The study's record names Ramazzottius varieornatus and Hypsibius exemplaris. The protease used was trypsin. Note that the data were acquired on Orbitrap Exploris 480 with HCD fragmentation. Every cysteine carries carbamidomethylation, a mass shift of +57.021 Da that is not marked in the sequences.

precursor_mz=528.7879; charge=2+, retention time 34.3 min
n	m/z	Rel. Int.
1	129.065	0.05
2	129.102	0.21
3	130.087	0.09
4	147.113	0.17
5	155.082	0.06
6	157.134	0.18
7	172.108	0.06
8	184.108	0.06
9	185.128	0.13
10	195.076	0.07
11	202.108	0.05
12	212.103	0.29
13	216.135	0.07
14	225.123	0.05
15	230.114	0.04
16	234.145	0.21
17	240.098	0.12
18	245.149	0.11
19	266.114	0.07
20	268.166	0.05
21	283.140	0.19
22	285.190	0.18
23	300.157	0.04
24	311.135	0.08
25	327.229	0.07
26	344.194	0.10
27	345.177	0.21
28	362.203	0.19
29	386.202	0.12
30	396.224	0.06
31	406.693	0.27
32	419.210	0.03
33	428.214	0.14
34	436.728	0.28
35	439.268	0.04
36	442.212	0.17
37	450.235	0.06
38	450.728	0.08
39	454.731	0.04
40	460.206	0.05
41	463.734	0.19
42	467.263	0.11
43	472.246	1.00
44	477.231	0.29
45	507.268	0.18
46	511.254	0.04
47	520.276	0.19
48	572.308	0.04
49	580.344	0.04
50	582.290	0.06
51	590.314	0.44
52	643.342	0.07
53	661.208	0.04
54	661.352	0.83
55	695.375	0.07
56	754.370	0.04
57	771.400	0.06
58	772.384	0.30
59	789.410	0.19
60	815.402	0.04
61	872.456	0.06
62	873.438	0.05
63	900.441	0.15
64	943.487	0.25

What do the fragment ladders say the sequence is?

The precursor's neutral mass is 1055.561 Da, given m/z 528.7879 and charge 2+.

The y ladder begins at 19.018 (water plus a proton) and is read from the C-terminus:
y1 147.113: +128.095 = K
y2 234.145: +87.032 = S
y3 362.203: +128.058 = Q
y4 477.231: +115.028 = D
y5 590.314: +113.083 = L/I
y6 661.352: +71.038 = A
y7 789.410: +128.058 = Q
y9 943.487: +154.077 = a gap that fits G + P (order open)
Remaining mass between the last y ion and MH+: 113.08 = L/I

Stepping through the b ions from the N-terminus, beginning from a proton (1.007):
b2 185.128: +184.121 = a gap that fits A + L/I (order open)
b3 268.166: +83.038 = T(-18.01)
b4 396.224: +128.058 = Q
b5 467.263: +71.039 = A
b6 580.344: +113.081 = L/I
b7 695.375: +115.031 = D
From the last b ion to the whole peptide (MH+ - H2O): 343.18 = a gap, left open

The complement of y 943.487 lies 71.04 from b 185.128: A

The peptide matched here is LAT[Dehydrated]QALDQSK; its mass is calculated as 1055.561 Da. The mass differences alone cannot distinguish L from I.

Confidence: 90%
Labelled peaks: 129.10 y1-H2O, 130.09 y1-NH3, 147.11 y1, 155.08 int AT[Dehydrated], 157.13 a2, 184.11 int T[Dehydrated]Q-CO, 185.13 b2, 212.10 int T[Dehydrated]Q, 216.14 y2-H2O, 234.15 y2, 268.17 b3, 283.14 int AT[Dehydrated]Q, 300.16 int ALD, 344.19 y3-H2O, 345.18 y3-NH3, 362.20 y3, 386.20 y7-H2O++, 396.22 b4, 428.21 y8-NH3++, 436.73 y8++, 439.27 a5, 450.24 b5-NH3, 460.21 y4-NH3, 463.73 y9-NH3++, 467.26 b5, 472.25 y9++, 477.23 y4, 520.28 parent-NH3++, 572.31 y5-H2O, 580.34 b6, 590.31 y5, 643.34 y6-H2O, 661.35 y6, 695.38 b7, 771.40 y7-H2O, 772.38 y7-NH3, 789.41 y7, 943.49 y9